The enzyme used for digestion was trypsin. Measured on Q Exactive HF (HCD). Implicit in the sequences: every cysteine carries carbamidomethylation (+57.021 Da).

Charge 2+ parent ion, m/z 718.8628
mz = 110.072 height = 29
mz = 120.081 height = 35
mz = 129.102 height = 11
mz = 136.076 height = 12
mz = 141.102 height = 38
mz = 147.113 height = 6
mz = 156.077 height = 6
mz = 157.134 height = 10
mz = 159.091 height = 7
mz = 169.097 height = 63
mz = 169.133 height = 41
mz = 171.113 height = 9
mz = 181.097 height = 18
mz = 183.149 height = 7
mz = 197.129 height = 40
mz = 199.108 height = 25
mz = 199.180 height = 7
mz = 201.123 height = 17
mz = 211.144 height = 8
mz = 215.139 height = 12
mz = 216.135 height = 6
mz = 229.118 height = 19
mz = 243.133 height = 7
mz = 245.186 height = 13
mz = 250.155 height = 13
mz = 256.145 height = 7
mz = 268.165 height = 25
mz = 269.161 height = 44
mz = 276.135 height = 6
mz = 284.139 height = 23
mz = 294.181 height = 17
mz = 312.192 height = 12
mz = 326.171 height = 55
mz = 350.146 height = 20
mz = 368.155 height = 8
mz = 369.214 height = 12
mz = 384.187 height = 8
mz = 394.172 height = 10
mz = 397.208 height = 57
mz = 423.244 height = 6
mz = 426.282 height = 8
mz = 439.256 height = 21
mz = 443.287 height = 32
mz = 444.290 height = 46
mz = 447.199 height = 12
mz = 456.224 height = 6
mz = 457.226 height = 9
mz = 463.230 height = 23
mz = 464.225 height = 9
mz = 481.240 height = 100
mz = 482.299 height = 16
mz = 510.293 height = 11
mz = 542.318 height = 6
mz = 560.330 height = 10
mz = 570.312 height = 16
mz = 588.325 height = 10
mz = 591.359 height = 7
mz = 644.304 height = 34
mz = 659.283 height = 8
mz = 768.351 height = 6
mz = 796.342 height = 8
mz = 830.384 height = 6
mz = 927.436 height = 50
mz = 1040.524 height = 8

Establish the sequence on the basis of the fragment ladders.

The 2+ precursor at m/z 718.8628 corresponds to a neutral mass of 1435.711 Da.

The y series is read from the C-terminus and starts from water plus a proton (19.018):
y2 269.161: +250.143 = a gap (could be H + L/I, in either order)
y3 384.187: +115.026 = D
y4 481.240: +97.053 = P
y5 644.304: +163.064 = Y
y6 830.384: +186.080 = W
y7 927.436: +97.052 = P
y8 1040.524: +113.088 = L/I
Interval from the last y ion to the full peptide (MH+): 396.19 = an open gap

b ions: N-terminus first, starting mass one proton (1.007):
b2 169.097: +168.090 = a gap (could be A + P, in either order)
b3 268.165: +99.068 = V
b4 397.208: +129.043 = E
b5 510.293: +113.085 = L/I

That gives {168.090}VELPWYPD{250.143}; these steps do not settle the rest. Read L as L or I.

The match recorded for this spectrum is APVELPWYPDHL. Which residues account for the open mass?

The gap of 168.090 is AP, calculated 168.090.
The gap of 250.143 is HL, calculated 250.143.
Its calculated mass is 1435.714 Da, and the precursor gives 1435.711.

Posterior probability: 0.99
Labelled peaks:
481.240: y4
169.097: b2
397.208: b4
326.171: int PVE
927.436: y7
269.161: y2
169.133: int PV-CO
197.129: int PV
141.102: a2
644.304: y5
110.072: immonium H
268.165: b3
284.139: int PW
463.230: y4-H2O
439.256: int PVEL
350.146: int PDH
229.118: int VE
201.123: int VE-CO
482.299: a5
250.155: b3-H2O
136.076: immonium Y
447.199: int PWY
369.214: a4
215.139: int EL-CO
510.293: b5
464.225: y7++
384.187: y3
1040.524: y8
211.144: int LP
659.283: int PWYPD
796.342: int PWYPDH
243.133: int EL
159.091: immonium W
256.145: int PW-CO
183.149: int LP-CO
830.384: y6